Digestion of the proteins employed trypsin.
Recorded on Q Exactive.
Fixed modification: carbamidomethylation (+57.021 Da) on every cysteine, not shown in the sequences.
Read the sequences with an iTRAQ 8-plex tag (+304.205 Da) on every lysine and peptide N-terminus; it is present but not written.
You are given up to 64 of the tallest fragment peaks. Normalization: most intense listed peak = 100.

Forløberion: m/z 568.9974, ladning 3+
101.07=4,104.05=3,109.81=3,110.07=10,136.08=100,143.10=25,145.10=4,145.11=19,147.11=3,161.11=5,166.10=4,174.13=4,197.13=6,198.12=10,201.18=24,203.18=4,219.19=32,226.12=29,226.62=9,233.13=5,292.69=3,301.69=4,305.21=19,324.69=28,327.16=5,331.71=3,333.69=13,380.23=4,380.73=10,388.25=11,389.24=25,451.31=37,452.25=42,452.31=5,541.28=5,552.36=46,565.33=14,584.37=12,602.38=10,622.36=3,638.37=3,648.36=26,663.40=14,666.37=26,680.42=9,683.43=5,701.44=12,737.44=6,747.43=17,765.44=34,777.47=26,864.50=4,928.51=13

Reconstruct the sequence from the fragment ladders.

Neutral precursor mass: 1703.970 Da, from m/z 568.9974 at charge 3+.

The y series is read from the C-terminus and starts from water plus a proton (19.018):
y1 451.31: +432.29 = K(+304.21)
y2 552.36: +101.05 = T
y3 680.42: +128.06 = Q
y4 777.47: +97.05 = P
How far from the last y ion to MH+? 927.51 = residues left unassigned

With a proton (1.007) as the starting point, the b ladder from the N-terminus reads:
b1 452.25: +451.24 = M(+15.99) with the terminal +304.21
b2 565.33: +113.08 = L/I
b3 666.37: +101.04 = T
b4 765.44: +99.07 = V
b5 928.51: +163.07 = Y

The peptide that matches is M(+15.99)LTVYPQTK, with a calculated mass of 1703.974 Da. Caveat: nothing in these steps tells L from I.

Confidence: high, 99%
What each peak is:
101.07: immonium Q
104.05: immonium M
136.08: immonium Y
198.12: int. PQ-CO
226.12: int. PQ
305.21: whole tag
327.16: int. PQT
331.71: y3-H2O++
380.23: y4-H2O++
380.73: y4-NH3++
389.24: y4++
451.31: y1
452.25: b1
552.36: y2
565.33: b2
602.38: b3-CH4SO
648.36: b3-H2O
663.40: y3-NH3
666.37: b3
680.42: y3
701.44: b4-CH4SO
737.44: a4
747.43: b4-H2O
765.44: b4
777.47: y4
928.51: b5